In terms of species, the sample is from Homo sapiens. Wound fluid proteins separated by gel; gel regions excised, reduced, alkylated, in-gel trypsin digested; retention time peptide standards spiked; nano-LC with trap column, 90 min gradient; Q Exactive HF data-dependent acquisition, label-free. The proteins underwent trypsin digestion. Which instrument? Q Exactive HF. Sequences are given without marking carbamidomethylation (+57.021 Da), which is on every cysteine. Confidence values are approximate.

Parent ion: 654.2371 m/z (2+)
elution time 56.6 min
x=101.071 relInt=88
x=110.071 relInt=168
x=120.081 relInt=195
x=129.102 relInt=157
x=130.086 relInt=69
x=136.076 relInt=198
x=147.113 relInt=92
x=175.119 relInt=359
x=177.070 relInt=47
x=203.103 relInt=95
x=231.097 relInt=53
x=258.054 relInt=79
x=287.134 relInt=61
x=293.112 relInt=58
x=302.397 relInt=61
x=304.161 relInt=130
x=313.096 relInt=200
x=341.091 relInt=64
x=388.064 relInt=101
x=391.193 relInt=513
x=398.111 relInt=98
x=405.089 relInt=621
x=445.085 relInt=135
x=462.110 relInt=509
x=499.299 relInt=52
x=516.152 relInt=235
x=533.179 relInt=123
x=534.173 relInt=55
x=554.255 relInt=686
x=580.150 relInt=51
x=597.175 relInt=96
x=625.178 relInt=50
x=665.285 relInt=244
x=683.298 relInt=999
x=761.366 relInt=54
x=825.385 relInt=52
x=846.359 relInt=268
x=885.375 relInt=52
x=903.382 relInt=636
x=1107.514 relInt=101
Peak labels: 175.119 = y1 +R | 304.161 = y2 +E | 391.193 = y3 +S | 554.255 = y4 +Y | 683.298 = y5 +E | 846.359 = y6 +Y | 903.382 = y7 +G | 258.054 = b2 +CN[Ammonia-loss] | 405.089 = b3 +M[Oxidation] | 462.110 = b4 +G | 625.178 = b5 +Y | 287.134 = y2-NH3 | 665.285 = y5-H2O | 885.375 = y7-H2O | 341.091 = b3-CH4SO | 388.064 = b3-NH3 | 398.111 = b4-CH4SO | 445.085 = b4-NH3 | 597.175 = a5 | 293.112 = internal-YE | 136.076 = immonium Y
Best match: CN[Ammonia-loss]M[Oxidation]GYEYSER, high
Modifications: ammonia loss on N2 and oxidation on M3
Formula: C53H74N14O21S2
Calculated monoisotopic mass: 1306.4594 Da
Matched intensity: 75%
Backbone bonds with an ion: 8 of 9
From protein: Complement factor H (CFH, P08603)
Residues: 237-246
Species: Homo sapiens
Precursor neutral mass: 1306.460 Da